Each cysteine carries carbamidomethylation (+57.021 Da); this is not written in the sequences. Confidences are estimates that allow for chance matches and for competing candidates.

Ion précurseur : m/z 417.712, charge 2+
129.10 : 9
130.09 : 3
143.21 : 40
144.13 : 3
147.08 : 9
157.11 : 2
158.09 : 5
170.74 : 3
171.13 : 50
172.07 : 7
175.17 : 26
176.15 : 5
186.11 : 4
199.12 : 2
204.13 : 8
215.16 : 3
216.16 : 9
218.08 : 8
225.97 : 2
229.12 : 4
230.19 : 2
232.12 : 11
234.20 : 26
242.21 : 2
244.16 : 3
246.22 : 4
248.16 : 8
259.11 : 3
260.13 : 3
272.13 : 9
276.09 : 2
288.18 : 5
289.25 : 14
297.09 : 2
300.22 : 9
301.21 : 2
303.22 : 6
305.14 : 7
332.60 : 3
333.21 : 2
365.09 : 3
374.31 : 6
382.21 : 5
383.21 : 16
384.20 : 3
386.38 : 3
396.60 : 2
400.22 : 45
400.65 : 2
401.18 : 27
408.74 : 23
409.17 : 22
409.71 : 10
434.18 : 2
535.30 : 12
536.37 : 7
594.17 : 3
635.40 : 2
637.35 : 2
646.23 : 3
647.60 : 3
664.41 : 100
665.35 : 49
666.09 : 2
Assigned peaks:
* 147.08 = y1+
* 218.08 = y2+
* 305.14 = y3+
* 434.18 = y4+
* 535.30 = y5+
* 664.41 = y6+
* 382.21 = y7++
* 171.13 = b2+
* 300.22 = b3+
* 129.10 = y1-H2O+
* 288.18 = y3-NH3+
* 646.23 = y6-H2O+
* 383.21 = b4-H2O+
* 143.21 = a2+
* 272.13 = a3+
* 408.74 = parent-H2O++
* 384.20 = b4-H2O+ isotope
* 665.35 = y6+ isotope
Peptide call: AVETESAK - secure, 99%
Modified residues: none
Elemental formula: C34H59N9O15
Intensity explained: 53%
Bond coverage: 7 of 7
From protein: Uncharacterized protein (AB1Y20_011051, A0AB34IKP1)
Residues: 166-173
Protein's organism: Prymnesium parvum

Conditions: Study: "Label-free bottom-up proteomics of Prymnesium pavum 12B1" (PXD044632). Sample species: Prymnesium parvum. For digestion, trypsin was used. The instrument in this experiment was Orbitrap Fusion; ions were fragmented by CID. Low-resolution MS/MS; allow 0.5 m/z on fragment masses.